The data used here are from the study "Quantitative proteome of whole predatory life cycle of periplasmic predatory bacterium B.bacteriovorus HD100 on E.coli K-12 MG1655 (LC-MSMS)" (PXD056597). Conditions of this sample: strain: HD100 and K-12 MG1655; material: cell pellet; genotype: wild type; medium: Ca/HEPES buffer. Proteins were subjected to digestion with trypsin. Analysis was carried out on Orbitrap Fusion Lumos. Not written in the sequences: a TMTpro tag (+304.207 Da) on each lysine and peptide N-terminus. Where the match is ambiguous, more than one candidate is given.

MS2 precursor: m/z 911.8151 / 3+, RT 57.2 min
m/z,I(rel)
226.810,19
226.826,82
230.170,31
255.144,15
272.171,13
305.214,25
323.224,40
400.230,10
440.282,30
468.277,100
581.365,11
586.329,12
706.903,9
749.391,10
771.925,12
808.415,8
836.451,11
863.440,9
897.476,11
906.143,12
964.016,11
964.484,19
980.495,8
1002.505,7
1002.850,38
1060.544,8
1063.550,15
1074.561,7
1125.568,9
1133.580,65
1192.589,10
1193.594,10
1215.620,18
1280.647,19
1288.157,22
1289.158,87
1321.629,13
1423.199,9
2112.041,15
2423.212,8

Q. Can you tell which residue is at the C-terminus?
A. The residue is arginine (R).

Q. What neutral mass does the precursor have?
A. The expression (m/z − 1.00728) × 3 evaluates to 2732.423 Da.

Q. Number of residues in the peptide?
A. It has 18 residues.

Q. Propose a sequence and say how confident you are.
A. YPNETAKEEVTNYSVQPR
Certainty: 99%

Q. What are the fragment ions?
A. 255.144 is y2-NH3, 272.171 is y2, 305.214 is whole tag, 400.230 is y3, 440.282 is a1, 468.277 is b1, 586.329 is y5, 706.903 is b7++, 749.391 is y6, 808.415 is b4, 863.440 is y7, 906.143 is prec-NH3+++, 964.484 is y8, 980.495 is b6, 1063.550 is y9, 1074.561 is b13++, 1133.580 is y17++, 1192.589 is y10, 1193.594 is y10 M+1, 1321.629 is y11

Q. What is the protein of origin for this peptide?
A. Uncharacterized protein (Bd0997, Q6MP67), residues 78 to 95.

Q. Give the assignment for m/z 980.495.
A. At m/z 980.495 the ion is b6, which denotes the first 6 residues (YPNETA), charge 1+.

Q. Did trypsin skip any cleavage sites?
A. Cleavage was missed after K7, for a total of 1.

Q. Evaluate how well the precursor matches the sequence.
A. Since the calculated m/z is 911.8162, the error works out to -1.2 ppm.